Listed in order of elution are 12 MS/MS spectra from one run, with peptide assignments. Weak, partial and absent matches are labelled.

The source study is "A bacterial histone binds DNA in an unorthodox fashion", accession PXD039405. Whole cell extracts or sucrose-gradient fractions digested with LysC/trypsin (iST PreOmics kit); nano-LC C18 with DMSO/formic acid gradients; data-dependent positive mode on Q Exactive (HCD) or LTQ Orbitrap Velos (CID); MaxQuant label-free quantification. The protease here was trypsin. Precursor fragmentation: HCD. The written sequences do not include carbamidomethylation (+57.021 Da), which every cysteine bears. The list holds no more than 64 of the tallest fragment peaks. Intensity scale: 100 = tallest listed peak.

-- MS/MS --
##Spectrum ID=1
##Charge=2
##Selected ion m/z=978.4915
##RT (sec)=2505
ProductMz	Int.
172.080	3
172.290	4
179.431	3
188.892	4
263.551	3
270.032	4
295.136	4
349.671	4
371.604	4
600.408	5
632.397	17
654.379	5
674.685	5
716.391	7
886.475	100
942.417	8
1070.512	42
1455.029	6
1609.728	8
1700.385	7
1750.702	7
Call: not identified

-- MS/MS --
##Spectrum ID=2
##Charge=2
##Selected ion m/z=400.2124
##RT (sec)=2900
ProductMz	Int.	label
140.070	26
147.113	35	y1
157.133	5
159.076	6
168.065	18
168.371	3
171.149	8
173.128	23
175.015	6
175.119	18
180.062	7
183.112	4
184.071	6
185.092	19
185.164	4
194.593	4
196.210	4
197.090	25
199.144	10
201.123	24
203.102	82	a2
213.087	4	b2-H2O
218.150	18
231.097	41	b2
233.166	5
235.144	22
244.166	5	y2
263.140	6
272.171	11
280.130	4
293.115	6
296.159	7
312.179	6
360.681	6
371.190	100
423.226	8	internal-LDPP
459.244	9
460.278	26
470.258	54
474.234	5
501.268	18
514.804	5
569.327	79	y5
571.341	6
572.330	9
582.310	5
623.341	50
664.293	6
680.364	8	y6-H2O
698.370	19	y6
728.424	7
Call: TELDPPK [0.60]

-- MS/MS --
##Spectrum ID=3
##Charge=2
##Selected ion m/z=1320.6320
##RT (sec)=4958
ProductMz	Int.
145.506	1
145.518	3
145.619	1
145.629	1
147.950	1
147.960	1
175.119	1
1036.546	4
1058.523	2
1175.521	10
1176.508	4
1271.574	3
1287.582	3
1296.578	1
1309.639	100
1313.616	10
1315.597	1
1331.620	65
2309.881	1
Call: unidentified

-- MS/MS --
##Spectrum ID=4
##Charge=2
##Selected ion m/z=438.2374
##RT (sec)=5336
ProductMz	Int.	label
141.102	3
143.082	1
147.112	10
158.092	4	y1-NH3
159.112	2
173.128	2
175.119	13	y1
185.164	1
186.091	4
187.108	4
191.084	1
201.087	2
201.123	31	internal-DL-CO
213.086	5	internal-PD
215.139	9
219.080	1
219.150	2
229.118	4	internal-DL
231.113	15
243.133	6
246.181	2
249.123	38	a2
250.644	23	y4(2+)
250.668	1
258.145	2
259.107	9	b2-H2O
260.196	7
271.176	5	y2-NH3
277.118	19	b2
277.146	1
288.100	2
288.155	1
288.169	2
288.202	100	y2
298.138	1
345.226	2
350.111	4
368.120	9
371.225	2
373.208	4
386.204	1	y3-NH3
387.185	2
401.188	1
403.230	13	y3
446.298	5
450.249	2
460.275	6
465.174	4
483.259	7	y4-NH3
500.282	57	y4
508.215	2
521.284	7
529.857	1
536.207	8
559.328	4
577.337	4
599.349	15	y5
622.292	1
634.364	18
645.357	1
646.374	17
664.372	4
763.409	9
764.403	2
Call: EFVPDLR [0.80]

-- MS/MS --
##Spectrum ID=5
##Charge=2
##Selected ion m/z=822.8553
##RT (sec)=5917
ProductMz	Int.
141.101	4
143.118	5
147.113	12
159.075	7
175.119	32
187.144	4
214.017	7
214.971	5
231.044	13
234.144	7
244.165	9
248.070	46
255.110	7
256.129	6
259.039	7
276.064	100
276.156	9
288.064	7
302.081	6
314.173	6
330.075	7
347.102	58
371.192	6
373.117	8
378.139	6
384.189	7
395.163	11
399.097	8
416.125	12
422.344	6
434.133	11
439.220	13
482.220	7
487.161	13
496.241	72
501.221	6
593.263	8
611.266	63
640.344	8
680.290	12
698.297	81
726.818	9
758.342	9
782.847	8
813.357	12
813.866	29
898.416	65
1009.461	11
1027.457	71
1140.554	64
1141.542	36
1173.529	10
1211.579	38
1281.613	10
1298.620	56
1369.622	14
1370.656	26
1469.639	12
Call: no peptide assigned

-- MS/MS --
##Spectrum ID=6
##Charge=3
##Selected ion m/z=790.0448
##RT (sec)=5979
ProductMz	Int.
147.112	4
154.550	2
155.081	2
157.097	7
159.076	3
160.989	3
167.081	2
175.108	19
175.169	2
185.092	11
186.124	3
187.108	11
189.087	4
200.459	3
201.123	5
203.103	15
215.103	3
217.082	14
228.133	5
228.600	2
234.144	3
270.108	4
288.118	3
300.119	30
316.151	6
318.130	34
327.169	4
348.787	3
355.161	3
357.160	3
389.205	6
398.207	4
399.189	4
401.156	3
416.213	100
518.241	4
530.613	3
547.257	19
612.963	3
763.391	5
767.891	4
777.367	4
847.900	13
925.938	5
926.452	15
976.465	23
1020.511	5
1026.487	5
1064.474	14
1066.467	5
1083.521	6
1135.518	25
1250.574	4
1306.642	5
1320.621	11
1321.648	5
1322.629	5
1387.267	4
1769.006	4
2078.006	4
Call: no peptide assigned

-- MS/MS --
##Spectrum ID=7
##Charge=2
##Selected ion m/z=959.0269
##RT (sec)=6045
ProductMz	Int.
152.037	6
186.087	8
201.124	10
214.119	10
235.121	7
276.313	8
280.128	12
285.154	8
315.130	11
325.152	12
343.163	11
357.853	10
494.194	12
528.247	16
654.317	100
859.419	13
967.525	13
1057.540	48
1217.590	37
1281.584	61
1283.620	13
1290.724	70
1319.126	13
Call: not identified

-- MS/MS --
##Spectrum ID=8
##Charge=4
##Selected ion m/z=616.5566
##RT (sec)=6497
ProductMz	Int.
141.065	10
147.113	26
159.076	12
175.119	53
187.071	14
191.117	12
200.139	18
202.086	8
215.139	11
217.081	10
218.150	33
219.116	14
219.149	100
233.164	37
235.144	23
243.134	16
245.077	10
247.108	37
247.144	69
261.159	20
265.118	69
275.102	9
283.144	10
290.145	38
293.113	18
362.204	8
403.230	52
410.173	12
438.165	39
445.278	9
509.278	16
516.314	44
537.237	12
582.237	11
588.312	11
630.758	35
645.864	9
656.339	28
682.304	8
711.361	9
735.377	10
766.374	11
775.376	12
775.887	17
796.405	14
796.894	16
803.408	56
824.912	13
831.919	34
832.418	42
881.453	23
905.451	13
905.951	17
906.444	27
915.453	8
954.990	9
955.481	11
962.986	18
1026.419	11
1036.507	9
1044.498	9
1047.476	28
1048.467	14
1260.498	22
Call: unassigned

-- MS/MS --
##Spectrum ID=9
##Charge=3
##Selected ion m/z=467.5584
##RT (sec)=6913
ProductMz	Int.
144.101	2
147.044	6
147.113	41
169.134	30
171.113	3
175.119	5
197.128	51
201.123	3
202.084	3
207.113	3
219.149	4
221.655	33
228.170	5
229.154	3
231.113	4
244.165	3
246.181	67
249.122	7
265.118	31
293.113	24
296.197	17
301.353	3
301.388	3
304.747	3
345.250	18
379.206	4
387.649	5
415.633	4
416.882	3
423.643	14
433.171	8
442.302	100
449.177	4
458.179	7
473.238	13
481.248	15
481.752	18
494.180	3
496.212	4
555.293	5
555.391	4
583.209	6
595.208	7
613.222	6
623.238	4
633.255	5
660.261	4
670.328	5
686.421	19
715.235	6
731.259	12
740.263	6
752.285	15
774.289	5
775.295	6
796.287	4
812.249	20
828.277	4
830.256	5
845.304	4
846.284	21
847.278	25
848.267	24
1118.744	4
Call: no peptide assigned

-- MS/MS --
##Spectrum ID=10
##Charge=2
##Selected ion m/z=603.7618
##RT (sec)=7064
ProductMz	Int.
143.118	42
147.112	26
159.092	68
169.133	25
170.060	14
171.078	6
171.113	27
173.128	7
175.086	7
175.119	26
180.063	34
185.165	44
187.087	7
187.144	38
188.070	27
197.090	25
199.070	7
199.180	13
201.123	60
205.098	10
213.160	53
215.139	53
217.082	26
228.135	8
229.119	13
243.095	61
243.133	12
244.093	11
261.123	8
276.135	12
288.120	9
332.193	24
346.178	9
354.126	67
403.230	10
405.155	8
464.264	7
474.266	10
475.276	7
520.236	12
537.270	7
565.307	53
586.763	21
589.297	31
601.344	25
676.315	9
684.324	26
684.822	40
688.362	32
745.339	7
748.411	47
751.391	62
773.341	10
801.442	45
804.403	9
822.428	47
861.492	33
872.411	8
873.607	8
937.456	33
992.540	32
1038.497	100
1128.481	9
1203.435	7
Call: no confident match

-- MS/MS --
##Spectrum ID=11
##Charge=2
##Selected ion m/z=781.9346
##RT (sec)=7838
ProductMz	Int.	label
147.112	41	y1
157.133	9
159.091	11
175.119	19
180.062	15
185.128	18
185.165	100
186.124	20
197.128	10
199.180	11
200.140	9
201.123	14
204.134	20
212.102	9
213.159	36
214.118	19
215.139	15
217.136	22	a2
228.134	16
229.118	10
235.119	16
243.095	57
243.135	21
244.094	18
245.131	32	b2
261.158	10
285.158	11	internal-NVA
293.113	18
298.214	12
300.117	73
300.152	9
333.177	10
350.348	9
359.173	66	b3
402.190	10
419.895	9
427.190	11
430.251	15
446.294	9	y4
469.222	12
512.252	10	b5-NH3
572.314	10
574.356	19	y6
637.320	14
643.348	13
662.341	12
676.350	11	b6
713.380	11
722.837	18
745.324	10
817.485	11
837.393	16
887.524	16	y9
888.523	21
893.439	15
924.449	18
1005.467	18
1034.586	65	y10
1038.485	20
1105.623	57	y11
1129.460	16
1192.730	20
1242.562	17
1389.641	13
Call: MLNVAFALEGASLVK [0.98]
Monoisotopic mass: 1561.8538 Da
Backbone bonds with an ion: 8 of 14
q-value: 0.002

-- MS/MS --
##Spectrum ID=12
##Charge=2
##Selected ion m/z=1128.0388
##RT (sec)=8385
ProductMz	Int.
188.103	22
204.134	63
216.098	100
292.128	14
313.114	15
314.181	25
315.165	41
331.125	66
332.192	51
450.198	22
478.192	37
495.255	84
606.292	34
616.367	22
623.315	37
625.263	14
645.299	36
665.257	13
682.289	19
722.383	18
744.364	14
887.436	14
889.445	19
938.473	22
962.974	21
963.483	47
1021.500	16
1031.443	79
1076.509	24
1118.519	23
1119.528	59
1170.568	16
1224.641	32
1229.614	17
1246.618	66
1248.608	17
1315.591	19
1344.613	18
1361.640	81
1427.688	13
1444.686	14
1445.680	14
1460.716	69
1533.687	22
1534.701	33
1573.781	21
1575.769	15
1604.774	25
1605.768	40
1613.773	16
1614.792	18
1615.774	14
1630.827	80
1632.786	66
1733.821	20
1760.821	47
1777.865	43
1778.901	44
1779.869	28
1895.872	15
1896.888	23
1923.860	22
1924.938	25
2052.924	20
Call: no confident match